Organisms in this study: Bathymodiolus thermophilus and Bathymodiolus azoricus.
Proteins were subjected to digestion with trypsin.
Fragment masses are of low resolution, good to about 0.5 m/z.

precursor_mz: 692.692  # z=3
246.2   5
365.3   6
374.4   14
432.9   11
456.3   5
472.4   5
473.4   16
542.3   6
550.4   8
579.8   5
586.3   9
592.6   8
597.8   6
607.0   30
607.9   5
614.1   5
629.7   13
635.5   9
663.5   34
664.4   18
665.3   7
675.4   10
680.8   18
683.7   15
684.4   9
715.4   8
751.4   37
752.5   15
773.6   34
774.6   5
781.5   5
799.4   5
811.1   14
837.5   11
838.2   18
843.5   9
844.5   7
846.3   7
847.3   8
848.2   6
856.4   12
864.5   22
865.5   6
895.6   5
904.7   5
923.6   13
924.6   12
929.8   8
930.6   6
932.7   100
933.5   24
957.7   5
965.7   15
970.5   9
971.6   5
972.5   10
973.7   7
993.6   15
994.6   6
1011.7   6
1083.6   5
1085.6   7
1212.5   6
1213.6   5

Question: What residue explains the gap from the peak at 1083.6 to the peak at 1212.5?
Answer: The gap is 128.9, which matches glutamate (E), residue mass 129.0.

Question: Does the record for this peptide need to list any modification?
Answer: No modification to report.

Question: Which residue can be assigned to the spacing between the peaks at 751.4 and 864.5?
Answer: Gap: 113.1 | Match: leucine or isoleucine (L/I) | Residue mass: 113.1

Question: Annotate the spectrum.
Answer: 365.3 (y3 +FAK), 550.4 (y5 +NA), 751.4 (y7 +SN), 864.5 (y8 +L), 432.9 (y8^2), 993.6 (y9 +E), 811.1 (y15^2), 932.7 (y18^2 +GDA), 456.3 (b5), 970.5 (b10), 1083.6 (b11 +I), 542.3 (b11^2), 1212.5 (b12 +E), 607.0 (b12^2), 663.5 (b13^2 +L), 856.4 (b17^2), 965.7 (b19^2 +FA), 773.6 (y14-H2O^2), 923.6 (y18-H2O^2), 837.5 (b9-H2O or y16-H2O^2), 752.5 (y7 isotope), 865.5 (y8 isotope), 971.6 (b10 isotope), 994.6 (y9 isotope), 1213.6 (b12 isotope)

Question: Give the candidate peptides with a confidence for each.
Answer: VIGDAGDKVDIELSNNAFAK
Probability correct: 99%

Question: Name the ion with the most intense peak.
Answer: The identity of the m/z 932.7 peak is y18^2: the last 18 residues (GDAGDKVDIELSNNAFAK), charge 2+.

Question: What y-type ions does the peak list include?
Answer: y3, y5, y7, y8, y9, y15 and y18.

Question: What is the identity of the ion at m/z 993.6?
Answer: The identity of the m/z 993.6 peak is y9: the last 9 residues (ELSNNAFAK), charge 1+.

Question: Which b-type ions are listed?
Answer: b5, b10, b11, b12, b13, b17 and b19.